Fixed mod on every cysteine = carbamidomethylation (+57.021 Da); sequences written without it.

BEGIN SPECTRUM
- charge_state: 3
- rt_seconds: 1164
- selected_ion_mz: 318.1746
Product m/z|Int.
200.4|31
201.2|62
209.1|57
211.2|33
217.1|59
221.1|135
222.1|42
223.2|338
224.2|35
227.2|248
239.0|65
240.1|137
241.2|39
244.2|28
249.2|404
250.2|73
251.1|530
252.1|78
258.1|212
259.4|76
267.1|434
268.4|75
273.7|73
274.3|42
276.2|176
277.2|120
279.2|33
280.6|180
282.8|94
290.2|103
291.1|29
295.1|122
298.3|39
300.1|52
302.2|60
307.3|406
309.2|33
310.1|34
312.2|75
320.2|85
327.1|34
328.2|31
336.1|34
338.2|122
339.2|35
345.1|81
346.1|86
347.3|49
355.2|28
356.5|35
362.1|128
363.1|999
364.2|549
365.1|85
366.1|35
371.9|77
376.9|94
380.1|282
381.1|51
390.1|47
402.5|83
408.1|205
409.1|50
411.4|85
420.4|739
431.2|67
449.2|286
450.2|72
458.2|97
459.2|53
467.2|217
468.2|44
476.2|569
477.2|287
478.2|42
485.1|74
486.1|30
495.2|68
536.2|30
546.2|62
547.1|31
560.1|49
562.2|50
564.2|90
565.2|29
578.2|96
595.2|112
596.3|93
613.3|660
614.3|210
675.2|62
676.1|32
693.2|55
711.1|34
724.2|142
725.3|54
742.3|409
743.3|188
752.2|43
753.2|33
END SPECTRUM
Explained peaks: 276.2: y2 +EK, 363.1: y3 +S, 476.2: y4 +L, 613.3: y5 +H, 307.3: y5^2, 742.3: y6 +E, 420.4: y7^2 +P, 345.1: y3-H2O, 346.1: y3-NH3, 458.2: y4-H2O, 614.3: y5 M+1, 743.3: y6 M+1
Plausible peptides:
1) LPEHLSEK 99%
Formula: C42H69N11O14
Monoisotopic mass: 951.5025 Da
Share of listed intensity explained: 34%
Protein match: Acireductone dioxygenase (mtnD, O31669)
Measured neutral mass: 951.502 Da

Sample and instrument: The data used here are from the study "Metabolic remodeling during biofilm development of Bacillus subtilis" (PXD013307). The specimen is from Bacillus subtilis subsp. subtilis NCIB 3610 = ATCC 6051 = DSM 10. Experimental condition: strain: NCIB 3610; material: pellicle biofilm cells; time: 32 h. The digestion used trypsin. Which fragmentation method? HCD. MS2 resolution: low (0.5 m/z tolerance).